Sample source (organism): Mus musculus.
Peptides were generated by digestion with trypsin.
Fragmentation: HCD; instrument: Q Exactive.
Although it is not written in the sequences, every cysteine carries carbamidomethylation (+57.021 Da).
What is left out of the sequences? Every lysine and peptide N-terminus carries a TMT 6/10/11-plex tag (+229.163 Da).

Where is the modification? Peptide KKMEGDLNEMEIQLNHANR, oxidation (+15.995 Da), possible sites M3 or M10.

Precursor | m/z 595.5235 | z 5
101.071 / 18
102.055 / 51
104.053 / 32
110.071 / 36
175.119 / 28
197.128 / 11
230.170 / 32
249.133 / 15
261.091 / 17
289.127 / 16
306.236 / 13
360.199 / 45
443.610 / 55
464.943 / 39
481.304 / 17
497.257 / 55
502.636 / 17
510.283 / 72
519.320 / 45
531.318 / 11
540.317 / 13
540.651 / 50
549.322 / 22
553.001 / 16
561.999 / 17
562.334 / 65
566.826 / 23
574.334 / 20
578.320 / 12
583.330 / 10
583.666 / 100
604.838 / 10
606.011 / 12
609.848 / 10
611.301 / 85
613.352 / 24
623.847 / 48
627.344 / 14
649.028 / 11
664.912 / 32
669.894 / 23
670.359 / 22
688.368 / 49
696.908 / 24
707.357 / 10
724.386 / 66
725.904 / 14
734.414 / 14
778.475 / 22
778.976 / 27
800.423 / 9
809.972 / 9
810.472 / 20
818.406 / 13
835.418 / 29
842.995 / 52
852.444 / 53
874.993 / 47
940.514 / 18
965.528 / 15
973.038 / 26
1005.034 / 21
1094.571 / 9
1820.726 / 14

Site assignment: M3 (KKM[+15.9949]EGDLNEMEIQLNHANR). The fragment evidence, b_8+++ at 540.651, b_9+++ at 583.666 and b_9++ at 874.993, agrees with M3 but not with M10.

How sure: 0.99
Interpreted peaks: 175.119 y_1; 360.199 y_3; 497.257 y_4; 249.133 y_4++; 611.301 y_5; 724.386 y_6; 852.444 y_7; 965.528 y_8; 1094.571 y_9; 696.908 b_6++; 464.943 b_6+++; 502.636 b_7+++; 810.472 b_8++; 540.651 b_8+++; 874.993 b_9++; 583.666 b_9+++; 940.514 b_10++; 627.344 b_10+++; 1005.034 b_11++; 670.359 b_11+++; 707.357 y_6-NH3; 835.418 y_7-NH3; 261.091 internal EM; 101.071 imm Q; 102.055 imm E; 104.053 imm M; 110.071 imm H; 230.170 cleaved tag